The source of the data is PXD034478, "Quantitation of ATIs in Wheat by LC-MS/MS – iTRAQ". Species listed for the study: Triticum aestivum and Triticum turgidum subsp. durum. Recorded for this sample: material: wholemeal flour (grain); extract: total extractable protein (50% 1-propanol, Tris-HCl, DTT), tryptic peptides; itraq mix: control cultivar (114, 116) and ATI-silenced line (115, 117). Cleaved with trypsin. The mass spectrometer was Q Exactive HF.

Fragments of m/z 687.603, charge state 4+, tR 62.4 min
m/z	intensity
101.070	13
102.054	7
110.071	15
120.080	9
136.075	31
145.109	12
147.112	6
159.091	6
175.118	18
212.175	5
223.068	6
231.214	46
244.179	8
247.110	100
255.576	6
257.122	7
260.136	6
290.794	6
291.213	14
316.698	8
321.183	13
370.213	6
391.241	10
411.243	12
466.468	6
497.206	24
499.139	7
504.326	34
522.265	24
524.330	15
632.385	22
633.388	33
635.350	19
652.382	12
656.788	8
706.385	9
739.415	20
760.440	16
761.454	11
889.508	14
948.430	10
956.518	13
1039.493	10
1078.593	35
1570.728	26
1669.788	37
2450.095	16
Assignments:
| m/z | ion |
|---|---|
| 101.070 | imm. Q |
| 102.054 | imm. E |
| 110.071 | imm. H |
| 136.075 | imm. Y |
| 145.109 | intact tag |
| 175.118 | y1 |
| 260.136 | b1 |
| 370.213 | y6++ |
| 411.243 | y3 |
| 522.265 | b3 |
| 524.330 | y4 |
| 635.350 | b4 |
| 652.382 | y5 |
| 706.385 | b5 |
| 739.415 | y6 |
| 948.430 | b16++ |
| 1039.493 | b18-H2O++ |
| 1078.593 | y9 |
| 1570.728 | b13 |
| 1669.788 | b14 |
Rank 1: (+144.10)-DVYIAGESYAGHYVPELSQLVHR (confidence 99%)
Mods: an iTRAQ 4-plex tag on the N-terminus
Share of listed intensity explained: 43%
Species: Triticum turgidum
Measured neutral mass: 2746.383 Da